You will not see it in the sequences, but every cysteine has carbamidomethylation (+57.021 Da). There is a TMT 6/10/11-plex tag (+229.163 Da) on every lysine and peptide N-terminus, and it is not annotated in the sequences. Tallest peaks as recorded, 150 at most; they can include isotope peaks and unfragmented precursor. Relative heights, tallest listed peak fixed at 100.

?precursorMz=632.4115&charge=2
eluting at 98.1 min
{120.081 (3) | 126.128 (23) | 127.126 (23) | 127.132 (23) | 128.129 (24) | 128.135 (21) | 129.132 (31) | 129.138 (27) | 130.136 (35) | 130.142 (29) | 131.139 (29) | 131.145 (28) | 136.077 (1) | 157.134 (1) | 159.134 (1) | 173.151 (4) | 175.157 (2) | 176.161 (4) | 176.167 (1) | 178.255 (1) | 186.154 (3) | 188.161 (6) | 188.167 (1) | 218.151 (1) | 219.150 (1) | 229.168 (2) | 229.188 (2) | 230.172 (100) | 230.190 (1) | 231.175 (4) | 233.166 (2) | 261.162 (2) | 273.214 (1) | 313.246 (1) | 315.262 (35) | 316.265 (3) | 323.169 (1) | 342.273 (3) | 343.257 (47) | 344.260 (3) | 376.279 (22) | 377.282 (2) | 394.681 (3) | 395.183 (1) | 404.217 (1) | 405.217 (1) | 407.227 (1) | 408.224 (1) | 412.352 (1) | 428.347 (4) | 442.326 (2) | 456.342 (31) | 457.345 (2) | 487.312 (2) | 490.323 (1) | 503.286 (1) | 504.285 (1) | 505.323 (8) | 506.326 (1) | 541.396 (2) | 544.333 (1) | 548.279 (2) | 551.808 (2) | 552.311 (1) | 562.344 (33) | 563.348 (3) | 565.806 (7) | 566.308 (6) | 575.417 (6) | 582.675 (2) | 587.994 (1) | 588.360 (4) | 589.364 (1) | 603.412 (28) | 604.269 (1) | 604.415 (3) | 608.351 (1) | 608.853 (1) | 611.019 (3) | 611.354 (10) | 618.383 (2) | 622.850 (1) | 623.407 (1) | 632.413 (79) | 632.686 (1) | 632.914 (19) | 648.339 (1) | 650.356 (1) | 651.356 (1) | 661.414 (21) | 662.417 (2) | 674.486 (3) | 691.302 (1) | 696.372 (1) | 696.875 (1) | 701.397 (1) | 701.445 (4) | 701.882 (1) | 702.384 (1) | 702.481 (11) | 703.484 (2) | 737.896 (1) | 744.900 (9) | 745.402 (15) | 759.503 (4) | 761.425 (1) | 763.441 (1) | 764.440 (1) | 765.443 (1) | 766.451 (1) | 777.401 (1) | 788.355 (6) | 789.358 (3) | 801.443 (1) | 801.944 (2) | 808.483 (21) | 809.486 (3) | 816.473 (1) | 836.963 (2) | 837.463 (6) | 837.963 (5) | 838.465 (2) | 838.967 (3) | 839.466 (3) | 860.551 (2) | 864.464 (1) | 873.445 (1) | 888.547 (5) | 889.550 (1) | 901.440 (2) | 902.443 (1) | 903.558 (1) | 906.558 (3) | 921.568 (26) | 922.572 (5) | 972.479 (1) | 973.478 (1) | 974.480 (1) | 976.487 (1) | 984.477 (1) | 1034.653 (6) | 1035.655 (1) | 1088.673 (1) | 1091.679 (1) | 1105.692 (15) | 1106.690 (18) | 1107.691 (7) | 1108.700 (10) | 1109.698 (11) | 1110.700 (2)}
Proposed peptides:
- ILFVGEK [99%]
Formula: C55[13C]8H104N10[15N]2O14
Calculated mass: 1262.8004 Da
Precursor error: +6.4 ppm
Share of listed intensity explained: 76%
Order not fixed by the main ion series: none
Fragment ions: F immonium = 120.081; reporter ion = 126.128; reporter ion = 127.126; reporter ion = 127.132; reporter ion = 128.129; reporter ion = 128.135; reporter ion = 129.132; reporter ion = 129.138; reporter ion = 130.136; reporter ion = 130.142; reporter ion = 131.139; reporter ion = 131.145; tag ion = 230.172; tag ion isotope = 231.175; int LF-CO = 233.166; int LF = 261.162; a1+ = 315.262; a1+ isotope = 316.265; b1+ = 343.257; b1+ isotope = 344.260; y1+ = 376.279; y1+ isotope = 377.282; a2+ = 428.347; b2+ = 456.342; b2+ isotope = 457.345; y2-H2O+ = 487.312; y2+ = 505.323; y2+ isotope = 506.326; y3-H2O+ = 544.333; y3+ = 562.344; y3+ isotope = 563.348; a3+ = 575.417; b3+ = 603.412; b3+ isotope = 604.415; precursor-H2O++ = 623.407; precursor++ = 632.413; precursor++ isotope = 632.914; y4+ = 661.414; y4+ isotope = 662.417; a4+ = 674.486; b4+ = 702.481; b4+ isotope = 703.484; b5+ = 759.503; y5+ = 808.483; y5+ isotope = 809.486; a6+ = 860.551; b6+ = 888.547; b6+ isotope = 889.550; y6-H2O+ = 903.558; y6+ = 921.568; y6+ isotope = 922.572

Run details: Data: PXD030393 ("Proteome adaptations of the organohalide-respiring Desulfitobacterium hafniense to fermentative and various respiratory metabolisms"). Source species: Desulfitobacterium hafniense DCB-2. Sample conditions: strain: DCB-2; material: cells; extract: OFF-Gel peptide fraction; fraction: 07. Enzyme used for proteolysis: trypsin. Precursors were fragmented using HCD; instrument: Orbitrap Fusion Lumos.